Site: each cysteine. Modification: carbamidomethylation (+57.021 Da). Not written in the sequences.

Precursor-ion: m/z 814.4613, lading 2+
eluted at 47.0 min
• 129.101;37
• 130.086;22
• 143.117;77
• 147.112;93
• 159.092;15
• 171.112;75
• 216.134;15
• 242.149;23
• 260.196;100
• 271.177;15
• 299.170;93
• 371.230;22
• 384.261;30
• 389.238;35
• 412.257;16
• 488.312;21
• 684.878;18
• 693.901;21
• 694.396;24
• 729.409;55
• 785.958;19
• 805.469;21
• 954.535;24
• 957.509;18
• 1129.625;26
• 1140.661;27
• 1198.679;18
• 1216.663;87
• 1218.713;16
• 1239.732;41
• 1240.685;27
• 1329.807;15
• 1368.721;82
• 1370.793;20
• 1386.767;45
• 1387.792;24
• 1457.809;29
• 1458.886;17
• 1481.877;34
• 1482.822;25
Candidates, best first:
1) GLAGISGERIWVELK | 0.99
Theoretical neutral mass: 1626.9093 Da; Intensity explained: 72%; Protein: CCA tRNA nucleotidyltransferase 1, mitochondrial (TRNT1, Q96Q11); Protein positions: 229-243; Organism: Homo sapiens; Residues whose order the peaks leave open: G1-L2, G7-I10
Interpreted peaks:
| m/z | ion |
|---|---|
| 129.101 | y1-18 |
| 130.086 | y1-17 |
| 143.117 | a2 |
| 147.112 | y1 |
| 159.092 | W immonium |
| 171.112 | b2 |
| 242.149 | b3 |
| 260.196 | y2 |
| 271.177 | a4 |
| 299.170 | b4 |
| 371.230 | y3-18 |
| 384.261 | a5 |
| 389.238 | y3 |
| 412.257 | b5 |
| 488.312 | y4 |
| 729.409 | y13(2+) |
| 954.535 | b10 |
| 1129.625 | y9 |
| 1216.663 | y10 |
| 1368.721 | b13 |
| 1386.767 | y12 |
| 1457.809 | y13 |

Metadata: Sample from Homo sapiens. The protein sample was treated with trypsin for digestion. Fragmentation was done with HCD.